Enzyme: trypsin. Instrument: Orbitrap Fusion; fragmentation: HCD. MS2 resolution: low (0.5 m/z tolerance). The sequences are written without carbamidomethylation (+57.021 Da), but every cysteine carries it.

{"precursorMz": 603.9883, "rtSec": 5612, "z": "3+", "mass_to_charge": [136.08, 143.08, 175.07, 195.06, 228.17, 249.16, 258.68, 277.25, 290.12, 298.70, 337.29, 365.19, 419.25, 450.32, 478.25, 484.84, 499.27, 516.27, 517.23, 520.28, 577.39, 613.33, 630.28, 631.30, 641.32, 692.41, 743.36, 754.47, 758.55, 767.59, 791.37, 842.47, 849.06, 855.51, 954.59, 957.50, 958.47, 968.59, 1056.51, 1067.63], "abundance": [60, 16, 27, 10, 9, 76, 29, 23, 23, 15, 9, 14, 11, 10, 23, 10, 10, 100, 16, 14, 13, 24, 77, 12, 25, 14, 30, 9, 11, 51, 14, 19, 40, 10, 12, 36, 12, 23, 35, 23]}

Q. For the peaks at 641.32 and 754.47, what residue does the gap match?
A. The spacing of 113.15 matches leucine or isoleucine (L/I), whose residue mass is 113.08.

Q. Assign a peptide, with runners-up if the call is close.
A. IYGLGHLVDVLNPEDR - 99%

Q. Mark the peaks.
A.
* 516.27 = y(4)
* 630.28 = y(5)
* 249.16 = a(2)
* 136.08 = imm. Y
* 767.59 = y(14)++
* 849.06 = y(15)++
* 957.50 = y(8)
* 1056.51 = y(9)
* 743.36 = y(6)
* 258.68 = y(4)++
* 175.07 = y(1)
* 641.32 = b(6)
* 613.33 = a(6) or y(5)-NH3
* 277.25 = b(2)
* 1067.63 = b(10)
* 290.12 = y(2)
* 968.59 = b(9)
* 842.47 = y(7)
* 517.23 = y(4) isotope
* 631.30 = y(5) isotope
* 958.47 = y(8) isotope
* 758.55 = y(14)-H2O++
* 419.25 = y(3) or a(4)
* 484.84 = b(9)++
* 499.27 = y(4)-NH3
* 754.47 = b(7)

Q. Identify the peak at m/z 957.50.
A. The identity of the m/z 957.50 peak is y(8): the last 8 residues (DVLNPEDR), charge 1+.

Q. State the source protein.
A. Hypoxanthine phosphoribosyltransferase (HKX05_12005, A0A7Y7QUZ4, Sphingomonas sanguinis), residues 85 to 100; number of other genes with the same peptide: 3.

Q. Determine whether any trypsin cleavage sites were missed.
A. No site was missed.